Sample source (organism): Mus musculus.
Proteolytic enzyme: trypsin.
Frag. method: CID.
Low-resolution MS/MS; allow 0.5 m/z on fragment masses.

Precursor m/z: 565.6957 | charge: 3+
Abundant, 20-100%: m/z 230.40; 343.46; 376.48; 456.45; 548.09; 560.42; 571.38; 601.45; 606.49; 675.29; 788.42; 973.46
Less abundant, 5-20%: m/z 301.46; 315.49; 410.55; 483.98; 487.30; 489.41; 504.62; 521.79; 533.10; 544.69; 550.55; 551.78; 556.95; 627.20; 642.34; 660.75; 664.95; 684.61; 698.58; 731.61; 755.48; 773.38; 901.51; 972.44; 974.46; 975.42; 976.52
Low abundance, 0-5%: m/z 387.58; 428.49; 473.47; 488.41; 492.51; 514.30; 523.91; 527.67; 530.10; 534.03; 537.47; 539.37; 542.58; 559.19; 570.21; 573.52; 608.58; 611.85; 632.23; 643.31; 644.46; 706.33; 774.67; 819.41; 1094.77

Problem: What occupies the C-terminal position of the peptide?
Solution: Lysine, i.e. K.

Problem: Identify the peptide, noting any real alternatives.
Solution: [TMT6plex]-LHIILFQPQK[TMT6plex]
Match probability: 99%

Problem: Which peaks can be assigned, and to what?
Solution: y3++ (301.46), a1 (315.49), b1 (343.46), y1 (376.48), b5++ (410.55), b6++ (483.98), y2 (504.62), b7++ (548.09), y3 (601.45), y8++ (608.58), b9++ (660.75), b7 (1094.77)

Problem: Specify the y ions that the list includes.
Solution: y1, y2, y3 and y8.

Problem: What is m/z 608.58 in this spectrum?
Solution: That peak, m/z 608.58, is y8++: the last 8 residues (IILFQPQK), charge 2+.

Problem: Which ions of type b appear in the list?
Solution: b1, b5, b6, b7 and b9.

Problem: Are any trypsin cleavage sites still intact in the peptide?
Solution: There are none.